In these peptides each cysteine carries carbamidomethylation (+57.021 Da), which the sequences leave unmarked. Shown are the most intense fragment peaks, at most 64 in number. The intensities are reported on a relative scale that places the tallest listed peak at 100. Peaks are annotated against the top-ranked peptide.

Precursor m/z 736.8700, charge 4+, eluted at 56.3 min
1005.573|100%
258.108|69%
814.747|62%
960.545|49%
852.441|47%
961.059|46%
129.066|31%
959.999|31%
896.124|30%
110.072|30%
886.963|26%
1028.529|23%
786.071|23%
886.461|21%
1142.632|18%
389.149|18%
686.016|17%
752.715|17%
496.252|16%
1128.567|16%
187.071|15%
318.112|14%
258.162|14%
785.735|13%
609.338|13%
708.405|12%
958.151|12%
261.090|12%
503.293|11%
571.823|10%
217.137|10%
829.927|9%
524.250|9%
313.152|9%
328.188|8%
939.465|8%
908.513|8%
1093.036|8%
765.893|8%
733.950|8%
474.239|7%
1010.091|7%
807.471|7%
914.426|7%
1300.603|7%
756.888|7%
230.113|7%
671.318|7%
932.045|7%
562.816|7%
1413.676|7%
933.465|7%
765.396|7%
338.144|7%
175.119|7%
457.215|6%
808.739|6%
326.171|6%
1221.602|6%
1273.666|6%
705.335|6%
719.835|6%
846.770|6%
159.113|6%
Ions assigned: 175.12: y1, 496.25: y4, 609.34: y5, 708.41: y6, 807.47: y7, 908.51: y8, 1005.57: y9, 503.29: y9^2, 1142.63: y10, 571.82: y10^2, 1273.67: y11, 765.40: y13^2, 829.93: y14^2, 886.46: y15^2, 960.00: y16^2, 1028.53: y17^2, 686.02: y17^3, 1093.04: y18^2, 1128.57: y19^2, 752.72: y19^3, 785.74: y20^3, 1221.60: y21^2, 814.75: y21^3, 852.44: y22^3, 896.12: y23^3, 958.15: y25^3, 129.07: b2, 258.11: b3, 389.15: b4, 562.82: y10-18^2, 756.89: y13-17^2, 230.11: a3, 187.07: GE internal, 261.09: EM internal, 318.11: GEM internal, 338.14: AEH internal, 110.07: Imm-H, 765.89: y13^2 iso1, 786.07: y20^3 iso1, 886.96: y15^2 iso1
Leading candidate: AGEMLSVAEHFLEQQMHPTVVISAYR at M+1, probability 90%
Elemental formula: C130H203N35O39S2; Monoisotopic mass: 2942.4419 Da; Taxon: Homo sapiens; Precursor neutral mass: 2943.451 Da (M+1 peak)

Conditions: The sample is from Homo sapiens. Peptide fragmentation: HCD.